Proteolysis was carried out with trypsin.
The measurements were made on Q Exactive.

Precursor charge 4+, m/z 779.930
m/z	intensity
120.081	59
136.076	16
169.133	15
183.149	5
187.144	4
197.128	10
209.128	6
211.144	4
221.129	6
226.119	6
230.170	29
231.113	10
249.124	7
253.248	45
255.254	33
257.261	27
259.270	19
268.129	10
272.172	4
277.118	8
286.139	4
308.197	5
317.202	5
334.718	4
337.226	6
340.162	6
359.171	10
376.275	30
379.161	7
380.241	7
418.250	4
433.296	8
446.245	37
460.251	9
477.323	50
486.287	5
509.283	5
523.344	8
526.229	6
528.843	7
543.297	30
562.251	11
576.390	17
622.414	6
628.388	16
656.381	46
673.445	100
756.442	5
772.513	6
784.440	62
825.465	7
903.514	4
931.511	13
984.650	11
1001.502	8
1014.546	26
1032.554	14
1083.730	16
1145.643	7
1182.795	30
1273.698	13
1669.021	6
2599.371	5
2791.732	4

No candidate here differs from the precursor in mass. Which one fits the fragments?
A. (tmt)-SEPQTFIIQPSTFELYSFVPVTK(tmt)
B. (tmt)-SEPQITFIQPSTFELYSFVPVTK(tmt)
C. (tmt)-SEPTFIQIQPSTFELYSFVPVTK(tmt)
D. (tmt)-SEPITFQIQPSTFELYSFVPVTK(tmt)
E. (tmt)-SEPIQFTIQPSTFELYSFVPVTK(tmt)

Answer: E, (tmt)-SEPIQFTIQPSTFELYSFVPVTK(tmt).

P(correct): 99%
Annotation: 120.08 immonium F, 136.08 immonium Y, 169.13 int VP-CO, 183.15 int PI-CO, 197.13 int VP, 211.14 int PI, 221.13 int FT-CO, 226.12 int QP, 230.17 cleaved tag, 231.11 int FT-H2O, 249.12 int FT, 268.13 int PST-H2O, 277.12 int FE, 286.14 int PST, 317.20 b1, 337.23 y4^2, 376.28 y1, 418.25 a2, 446.25 b2, 477.32 y2, 543.30 b3, 562.25 int PSTFE, 576.39 y3, 628.39 a4, 656.38 b4, 673.45 y4, 756.44 a5, 772.51 y5, 784.44 b5, 903.51 a6, 931.51 b6, 1014.55 b7-H2O, 1032.55 b7, 1145.64 b8, 1273.70 b9